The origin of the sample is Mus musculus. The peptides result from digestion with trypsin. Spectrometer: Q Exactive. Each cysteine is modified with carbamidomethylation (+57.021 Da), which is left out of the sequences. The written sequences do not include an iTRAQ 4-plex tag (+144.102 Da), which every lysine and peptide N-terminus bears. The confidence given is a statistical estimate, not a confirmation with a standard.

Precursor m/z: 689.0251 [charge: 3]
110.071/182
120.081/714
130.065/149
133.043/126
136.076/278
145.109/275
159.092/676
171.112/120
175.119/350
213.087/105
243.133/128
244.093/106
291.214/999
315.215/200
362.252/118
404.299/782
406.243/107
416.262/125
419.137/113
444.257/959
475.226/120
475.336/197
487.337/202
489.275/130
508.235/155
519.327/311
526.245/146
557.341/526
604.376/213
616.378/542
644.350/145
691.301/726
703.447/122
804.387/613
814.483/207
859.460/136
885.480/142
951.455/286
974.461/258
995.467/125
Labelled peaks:
y1	291.214
y2	404.299
b5	691.301
F immonium	120.081
W immonium	159.092
b6	804.387
y4	616.378
y3	519.327
b7	951.455
whole tag	145.109
y6	814.483
int(EI)	243.133
b3	475.226
int(PD)	213.087
Putative IDs:
  TDNSEIFWNPTPDIK (90%)
Monoisotopic mass: 2064.0408 Da; Bond coverage: 9 of 14; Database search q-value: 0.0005; Protein: Oxysterol-binding protein-related protein 8 (Osbpl8, B9EJ86); Taxon: Mus musculus; Order not fixed by the main ion series: T1-N3, S4-E5, W8-N9, P10-T11